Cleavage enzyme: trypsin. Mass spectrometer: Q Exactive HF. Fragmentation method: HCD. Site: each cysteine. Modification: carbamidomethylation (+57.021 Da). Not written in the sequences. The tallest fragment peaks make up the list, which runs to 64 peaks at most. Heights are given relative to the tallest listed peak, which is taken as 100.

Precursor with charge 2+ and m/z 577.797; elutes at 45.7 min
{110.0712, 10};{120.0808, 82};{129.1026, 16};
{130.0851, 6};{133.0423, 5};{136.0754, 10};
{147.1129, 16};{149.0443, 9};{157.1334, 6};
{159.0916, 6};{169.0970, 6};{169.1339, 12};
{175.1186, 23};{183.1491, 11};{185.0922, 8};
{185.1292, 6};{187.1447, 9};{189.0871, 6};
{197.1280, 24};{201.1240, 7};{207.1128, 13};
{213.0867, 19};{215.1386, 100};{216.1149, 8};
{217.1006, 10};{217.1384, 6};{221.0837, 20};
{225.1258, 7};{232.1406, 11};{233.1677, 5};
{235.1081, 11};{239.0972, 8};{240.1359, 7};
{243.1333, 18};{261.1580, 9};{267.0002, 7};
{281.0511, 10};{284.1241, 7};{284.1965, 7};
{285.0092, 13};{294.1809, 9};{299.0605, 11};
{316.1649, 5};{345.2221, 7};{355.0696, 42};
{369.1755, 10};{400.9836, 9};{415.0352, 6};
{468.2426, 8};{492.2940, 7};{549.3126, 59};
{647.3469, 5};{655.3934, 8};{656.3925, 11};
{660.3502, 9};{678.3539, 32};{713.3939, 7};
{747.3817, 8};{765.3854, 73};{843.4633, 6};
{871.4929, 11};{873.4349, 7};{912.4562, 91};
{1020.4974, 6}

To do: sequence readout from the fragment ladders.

Precursor record: m/z 577.797 | charge 2+ | neutral mass 1153.579 Da.

Reading from the C-terminal end, the y series starts at water plus a proton (19.018):
y1 175.1186: +156.1008 = R
y2 232.1406: +57.0220 = G
y3 345.2221: +113.0815 = L/I
y4 492.2940: +147.0719 = F
y5 549.3126: +57.0186 = G
y6 678.3539: +129.0413 = E
y7 765.3854: +87.0315 = S
y8 912.4562: +147.0708 = F
Between the last y ion and the whole peptide (MH+): 242.13 = a gap that fits E + L/I, or K + N (order open)

The steps fix <242.13>FSEGFLGR, where a mass stands for residues that they leave open. Any L could be I.

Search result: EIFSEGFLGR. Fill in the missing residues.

- EI: calculated 242.127, observed 242.13
The whole peptide comes to 1153.577 Da, against 1153.579 measured.

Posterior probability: 0.99
Ions assigned: 215.1386 [a2], 912.4562 [y8], 120.0808 [immonium F], 765.3854 [y7], 549.3126 [y5], 678.3539 [y6], 175.1186 [y1], 243.1333 [b2], 207.1128 [int FS-CO], 235.1081 [int FS], 232.1406 [y2], 261.1580 [int IF], 660.3502 [y6-H2O], 747.3817 [y7-H2O], 492.2940 [y4], 345.2221 [y3], 225.1258 [b2-H2O]